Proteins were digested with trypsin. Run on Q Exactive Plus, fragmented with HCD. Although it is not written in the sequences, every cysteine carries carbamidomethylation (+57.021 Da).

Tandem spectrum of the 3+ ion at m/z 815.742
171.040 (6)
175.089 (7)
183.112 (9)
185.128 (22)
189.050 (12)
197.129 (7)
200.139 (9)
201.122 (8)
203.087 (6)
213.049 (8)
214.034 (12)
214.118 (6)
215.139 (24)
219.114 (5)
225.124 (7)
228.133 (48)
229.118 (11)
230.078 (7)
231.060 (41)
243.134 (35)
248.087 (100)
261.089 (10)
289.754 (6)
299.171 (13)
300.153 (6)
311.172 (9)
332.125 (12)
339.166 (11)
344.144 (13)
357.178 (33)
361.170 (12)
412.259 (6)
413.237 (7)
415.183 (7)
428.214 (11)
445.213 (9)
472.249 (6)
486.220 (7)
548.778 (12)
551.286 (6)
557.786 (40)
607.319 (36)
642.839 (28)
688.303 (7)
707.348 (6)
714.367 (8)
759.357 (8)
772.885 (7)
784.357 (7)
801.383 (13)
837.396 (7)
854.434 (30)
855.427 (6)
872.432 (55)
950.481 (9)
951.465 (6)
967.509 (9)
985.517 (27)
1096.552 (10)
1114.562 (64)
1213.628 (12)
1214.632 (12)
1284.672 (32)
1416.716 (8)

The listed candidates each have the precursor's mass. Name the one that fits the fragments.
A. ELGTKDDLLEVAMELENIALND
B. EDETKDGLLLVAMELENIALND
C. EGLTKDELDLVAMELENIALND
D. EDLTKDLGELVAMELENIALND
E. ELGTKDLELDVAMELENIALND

A
Matched fragment ions of the b and y series: 14 for A, 9 for B, 10 for C, 10 for D and 11 for E.

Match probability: 0.99
Fragment assignments:
248.09	y2+
361.17	y3+
243.13	b2+
300.15	b3+
759.36	b7+
872.43	b8+
985.52	b9+
1114.56	b10+
557.79	b10++
1213.63	b11+
607.32	b11++
1284.67	b12+
642.84	b12++
772.89	b14++
230.08	y2-H2O+
231.06	y2-NH3+
344.14	y3-NH3+
415.18	y4-NH3+
225.12	b2-H2O+
854.43	b8-H2O+
428.21	b8-NH3++
967.51	b9-H2O+
1096.55	b10-H2O+
548.78	b10-H2O++
215.14	a2+
185.13	int(IA)
200.14	int(NI-CO)
201.12	int(DL-CO)
228.13	int(NI)
229.12	int(DL)
261.09	int(ME)
299.17	int(NIA)
332.13	int(AME)
339.17	int(LEN-H2O)
357.18	int(LEN)
413.24	int(LEVA)
445.21	int(AMEL)
486.22	int(ELEN)
1214.63	b11+ isotope